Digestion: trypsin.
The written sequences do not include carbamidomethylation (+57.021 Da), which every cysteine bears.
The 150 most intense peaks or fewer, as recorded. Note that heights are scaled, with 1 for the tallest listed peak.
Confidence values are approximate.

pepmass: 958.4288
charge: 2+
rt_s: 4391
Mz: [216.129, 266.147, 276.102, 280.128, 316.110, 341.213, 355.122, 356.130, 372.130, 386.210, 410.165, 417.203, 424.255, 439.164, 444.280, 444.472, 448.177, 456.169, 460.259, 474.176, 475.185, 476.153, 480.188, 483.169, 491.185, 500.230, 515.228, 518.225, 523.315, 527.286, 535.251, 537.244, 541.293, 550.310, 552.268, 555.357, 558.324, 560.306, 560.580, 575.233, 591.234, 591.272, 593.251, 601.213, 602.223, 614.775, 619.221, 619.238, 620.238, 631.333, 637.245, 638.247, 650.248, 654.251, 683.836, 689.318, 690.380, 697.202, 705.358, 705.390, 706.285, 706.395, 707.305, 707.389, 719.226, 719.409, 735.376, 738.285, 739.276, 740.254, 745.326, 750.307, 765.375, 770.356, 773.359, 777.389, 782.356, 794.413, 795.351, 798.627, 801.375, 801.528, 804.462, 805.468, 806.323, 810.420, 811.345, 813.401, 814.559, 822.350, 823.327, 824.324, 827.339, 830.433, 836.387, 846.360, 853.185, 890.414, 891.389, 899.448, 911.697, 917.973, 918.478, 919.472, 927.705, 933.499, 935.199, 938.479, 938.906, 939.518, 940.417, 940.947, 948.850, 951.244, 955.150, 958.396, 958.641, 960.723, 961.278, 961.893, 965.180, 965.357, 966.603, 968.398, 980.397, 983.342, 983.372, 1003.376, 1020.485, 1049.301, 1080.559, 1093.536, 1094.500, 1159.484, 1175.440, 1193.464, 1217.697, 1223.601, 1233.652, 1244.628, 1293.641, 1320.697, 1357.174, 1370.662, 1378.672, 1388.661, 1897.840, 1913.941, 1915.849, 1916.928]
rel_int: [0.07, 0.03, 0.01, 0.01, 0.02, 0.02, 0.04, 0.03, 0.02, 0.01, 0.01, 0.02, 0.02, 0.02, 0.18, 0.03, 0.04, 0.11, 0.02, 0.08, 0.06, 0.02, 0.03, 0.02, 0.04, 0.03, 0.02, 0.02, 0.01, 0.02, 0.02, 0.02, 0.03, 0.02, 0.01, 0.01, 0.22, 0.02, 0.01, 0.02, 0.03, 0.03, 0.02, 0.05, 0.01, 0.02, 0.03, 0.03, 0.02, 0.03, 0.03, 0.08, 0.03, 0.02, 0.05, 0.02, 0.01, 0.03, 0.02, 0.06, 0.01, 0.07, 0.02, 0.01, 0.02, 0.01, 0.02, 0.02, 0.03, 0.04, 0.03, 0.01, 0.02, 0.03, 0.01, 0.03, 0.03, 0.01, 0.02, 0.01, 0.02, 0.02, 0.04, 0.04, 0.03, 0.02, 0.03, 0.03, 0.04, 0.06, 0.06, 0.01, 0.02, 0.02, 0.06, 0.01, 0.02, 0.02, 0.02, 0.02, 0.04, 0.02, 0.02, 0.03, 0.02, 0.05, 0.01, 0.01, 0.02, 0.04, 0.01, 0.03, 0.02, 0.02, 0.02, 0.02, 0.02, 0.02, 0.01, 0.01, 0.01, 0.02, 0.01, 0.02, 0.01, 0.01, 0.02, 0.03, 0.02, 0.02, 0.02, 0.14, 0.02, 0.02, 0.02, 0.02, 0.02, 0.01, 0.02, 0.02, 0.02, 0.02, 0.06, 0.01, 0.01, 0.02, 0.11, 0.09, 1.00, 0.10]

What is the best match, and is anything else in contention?
EDAGTYWCEVFNPISK
P(correct): 99%

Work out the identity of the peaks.
  316.110 b3
  355.122 b4-H2O
  444.280 y4
  456.169 b5-H2O
  474.176 b5
  541.293 y5-NH3
  558.324 y5
  619.238 b6-H2O
  620.238 b6-H2O M+1
  637.245 b6
  705.390 y6
  804.462 y7
  805.468 y7 M+1
  823.327 b7
  824.324 b7 M+1
  836.387 y14^2+
  933.499 y8
  965.357 b8-H2O
  983.372 b8
  1093.536 y9
  1193.464 b10-H2O
  1915.849 p

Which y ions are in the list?
y4, y5, y6, y7, y8, y9 and y14.

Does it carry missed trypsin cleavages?
No missed cleavages.

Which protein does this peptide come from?
Cell adhesion molecule CEACAM1 (CEACAM1, P13688, Homo sapiens), residues 389 to 404.